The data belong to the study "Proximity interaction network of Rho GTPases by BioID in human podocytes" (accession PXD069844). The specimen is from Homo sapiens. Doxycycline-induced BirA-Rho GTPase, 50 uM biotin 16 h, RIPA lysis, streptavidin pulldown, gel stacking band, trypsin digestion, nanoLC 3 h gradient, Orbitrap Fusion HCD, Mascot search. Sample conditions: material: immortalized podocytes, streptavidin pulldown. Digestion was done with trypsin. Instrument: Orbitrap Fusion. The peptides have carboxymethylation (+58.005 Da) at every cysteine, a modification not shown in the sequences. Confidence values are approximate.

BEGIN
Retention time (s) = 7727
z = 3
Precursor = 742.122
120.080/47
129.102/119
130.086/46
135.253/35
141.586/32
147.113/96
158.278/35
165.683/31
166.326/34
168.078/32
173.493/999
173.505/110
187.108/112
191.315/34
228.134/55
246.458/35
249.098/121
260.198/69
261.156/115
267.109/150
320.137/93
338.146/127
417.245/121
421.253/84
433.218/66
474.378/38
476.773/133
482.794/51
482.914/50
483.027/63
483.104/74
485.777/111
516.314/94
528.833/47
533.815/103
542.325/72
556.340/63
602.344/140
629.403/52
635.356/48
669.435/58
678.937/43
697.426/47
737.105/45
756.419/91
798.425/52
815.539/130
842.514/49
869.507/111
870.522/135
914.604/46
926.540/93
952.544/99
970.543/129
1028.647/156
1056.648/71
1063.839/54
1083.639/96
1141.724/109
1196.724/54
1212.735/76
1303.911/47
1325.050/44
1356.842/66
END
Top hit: AFRNIPGITLLNVSKLNILK [secure]
From protein: Large ribosomal subunit protein uL4 (RPL4, P36578) | Protein's organism: Homo sapiens
Interpreted peaks: 147.113 is y(1) | 260.198 is y(2) | 815.539 is y(7) | 914.604 is y(8) | 1028.647 is y(9) | 1141.724 is y(10) | 602.344 is b(5) | 756.419 is b(7) | 869.507 is b(8) | 970.543 is b(9) | 485.777 is b(9)++ | 1083.639 is b(10) | 542.325 is b(10)++ | 1196.724 is b(11) | 926.540 is b(17)++ | 129.102 is y(1)-H2O | 130.086 is y(1)-NH3 | 669.435 is y(12)-H2O++ | 952.544 is b(9)-H2O | 476.773 is b(9)-H2O++ | 533.815 is b(10)-NH3++ | 120.080 is Imm-F